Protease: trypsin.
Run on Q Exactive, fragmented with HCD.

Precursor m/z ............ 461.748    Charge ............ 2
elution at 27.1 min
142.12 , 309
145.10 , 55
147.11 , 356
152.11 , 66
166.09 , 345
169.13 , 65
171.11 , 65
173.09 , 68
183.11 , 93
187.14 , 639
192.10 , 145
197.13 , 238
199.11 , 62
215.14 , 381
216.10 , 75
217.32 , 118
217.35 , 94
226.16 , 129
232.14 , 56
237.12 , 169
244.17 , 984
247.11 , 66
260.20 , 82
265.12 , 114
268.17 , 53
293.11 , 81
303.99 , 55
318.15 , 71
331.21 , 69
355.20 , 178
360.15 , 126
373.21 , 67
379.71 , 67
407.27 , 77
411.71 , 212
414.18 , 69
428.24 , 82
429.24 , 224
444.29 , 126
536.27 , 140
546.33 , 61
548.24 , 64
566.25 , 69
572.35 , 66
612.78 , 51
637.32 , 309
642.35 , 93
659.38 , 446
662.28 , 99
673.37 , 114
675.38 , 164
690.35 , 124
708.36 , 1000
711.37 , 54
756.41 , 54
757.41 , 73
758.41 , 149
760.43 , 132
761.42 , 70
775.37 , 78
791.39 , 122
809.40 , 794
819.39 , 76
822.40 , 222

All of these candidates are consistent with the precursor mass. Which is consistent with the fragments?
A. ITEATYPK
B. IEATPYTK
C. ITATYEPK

Best fit: C
How many b and y ions match? 5 for A, 2 for B and 8 for C.

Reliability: firm
Fragment matches: int. TA-CO 145.10; y1 147.11; int. TA 173.09; a2 187.14; b2-H2O 197.13; b2 215.14; y2-H2O 226.16; int. TY-CO 237.12; y2 244.17; int. TY-H2O 247.11; int. TY 265.12; b3-H2O 268.17; int. YE 293.11; y3-H2O 355.20; y3 373.21; y4 536.27; y5 637.32; y6-H2O 690.35; y6 708.36; y7-H2O 791.39; y7 809.40